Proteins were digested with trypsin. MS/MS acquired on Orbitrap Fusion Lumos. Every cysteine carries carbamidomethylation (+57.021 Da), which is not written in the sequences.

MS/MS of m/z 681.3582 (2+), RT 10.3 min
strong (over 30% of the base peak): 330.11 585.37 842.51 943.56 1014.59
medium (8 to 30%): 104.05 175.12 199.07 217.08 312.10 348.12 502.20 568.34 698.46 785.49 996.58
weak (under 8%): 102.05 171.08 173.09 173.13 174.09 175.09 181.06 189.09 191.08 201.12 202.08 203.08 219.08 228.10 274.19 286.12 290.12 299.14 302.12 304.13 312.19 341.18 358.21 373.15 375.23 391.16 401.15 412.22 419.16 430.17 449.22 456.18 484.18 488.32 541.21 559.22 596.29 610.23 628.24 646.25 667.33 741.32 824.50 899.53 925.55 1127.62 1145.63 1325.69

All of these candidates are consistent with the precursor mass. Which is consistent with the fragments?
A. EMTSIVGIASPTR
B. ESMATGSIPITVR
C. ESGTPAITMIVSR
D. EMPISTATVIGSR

B
Matched b and y fragment ions: 1 for A, 14 for B, 3 for C and 1 for D.

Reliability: 0.99
Assignments: 102.05 a1 | 104.05 M immonium | 173.09 int AT | 173.13 int SI-CO | 175.09 int MA-CO | 175.12 y1 | 189.09 a2 | 191.08 int SM-CO | 199.07 b2-H2O | 201.12 int SI | 203.08 int MA | 217.08 b2 | 219.08 int SM | 274.19 y2 | 286.12 int MAT-H2O | 290.12 int SMA | 304.13 int MAT | 330.11 b3-H2O | 348.12 b3 | 358.21 y3-NH3 | 375.23 y3 | 391.16 a4 | 401.15 b4-H2O | 419.16 b4 | 488.32 y4 | 502.20 b5-H2O | 559.22 b6-H2O | 568.34 y5-NH3 | 585.37 y5 | 646.25 b7-H2O | 698.46 y6 | 785.49 y7 | 824.50 y8-H2O | 842.51 y8 | 925.55 y9-H2O | 943.56 y9 | 996.58 y10-H2O | 1014.59 y10 | 1127.62 y11-H2O | 1145.63 y11